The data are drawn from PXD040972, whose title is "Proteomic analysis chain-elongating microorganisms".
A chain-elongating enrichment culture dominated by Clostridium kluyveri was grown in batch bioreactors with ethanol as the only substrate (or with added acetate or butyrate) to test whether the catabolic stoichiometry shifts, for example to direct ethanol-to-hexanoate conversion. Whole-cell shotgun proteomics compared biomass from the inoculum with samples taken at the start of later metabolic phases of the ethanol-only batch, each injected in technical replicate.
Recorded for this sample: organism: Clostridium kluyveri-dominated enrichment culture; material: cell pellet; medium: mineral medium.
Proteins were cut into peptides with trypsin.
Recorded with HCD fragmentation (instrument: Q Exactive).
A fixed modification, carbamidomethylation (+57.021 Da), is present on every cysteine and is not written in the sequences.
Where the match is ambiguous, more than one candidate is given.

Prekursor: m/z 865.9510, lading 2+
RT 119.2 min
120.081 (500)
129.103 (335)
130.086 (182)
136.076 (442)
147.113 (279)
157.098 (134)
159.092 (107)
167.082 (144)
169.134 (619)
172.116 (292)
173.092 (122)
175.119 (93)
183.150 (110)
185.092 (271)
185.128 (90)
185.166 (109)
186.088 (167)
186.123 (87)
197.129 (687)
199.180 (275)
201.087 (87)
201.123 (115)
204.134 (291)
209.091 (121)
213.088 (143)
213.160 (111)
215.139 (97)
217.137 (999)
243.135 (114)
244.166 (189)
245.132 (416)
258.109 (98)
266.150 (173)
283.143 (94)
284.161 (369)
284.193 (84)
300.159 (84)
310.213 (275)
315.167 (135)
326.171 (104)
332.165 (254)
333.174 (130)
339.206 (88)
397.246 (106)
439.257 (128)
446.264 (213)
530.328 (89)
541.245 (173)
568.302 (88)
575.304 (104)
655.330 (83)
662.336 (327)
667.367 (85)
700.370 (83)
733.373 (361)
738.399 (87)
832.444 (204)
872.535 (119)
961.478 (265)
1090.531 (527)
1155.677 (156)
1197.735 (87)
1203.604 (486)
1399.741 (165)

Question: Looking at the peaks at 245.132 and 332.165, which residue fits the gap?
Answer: The distance between the peaks is 87.033, which fits the residue mass of serine (S), 87.032.

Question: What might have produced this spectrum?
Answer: {"MLSPVIEEVASELEGK": 0.99}

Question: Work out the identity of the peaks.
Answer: a2 (217.137), int(PV) (197.129), int(PV-CO) (169.134), y10 (1090.531), y11 (1203.604), b2 (245.132), int(SPV) (284.161), y7 (733.373), y1-H2O (129.103), y6 (662.336), y2 (204.134), y1 (147.113), int(PVI) (310.213), int(SP) (185.092), y9 (961.478), b3 (332.165), y4 (446.264), y8 (832.444), y1-NH3 (130.086), int(SPV-H2O) (266.150), y13 (1399.741), int(SP-H2O) (167.082), y3-H2O (315.167), int(SP-CO) (157.098), y3 (333.174), int(PVIE) (439.257), int(LS) (201.123), int(IE) (243.135), int(VI) (213.160), int(VI-CO) (185.166), int(LSPV) (397.246), y5 (575.304), int(IE-CO) (215.139), int(PVIEE) (568.302), y2-H2O (186.123), int(PVIEEV) (667.367), y13^2 (700.370)

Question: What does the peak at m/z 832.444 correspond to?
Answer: The m/z 832.444 peak is y8, meaning the last 8 residues (VASELEGK), charge 1+.

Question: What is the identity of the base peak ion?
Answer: m/z 217.137: a2, the first 2 residues (ML), charge 1+, minus CO.

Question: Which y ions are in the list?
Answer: y1, y2, y3, y4, y5, y6, y7, y8, y9, y10, y11 and y13.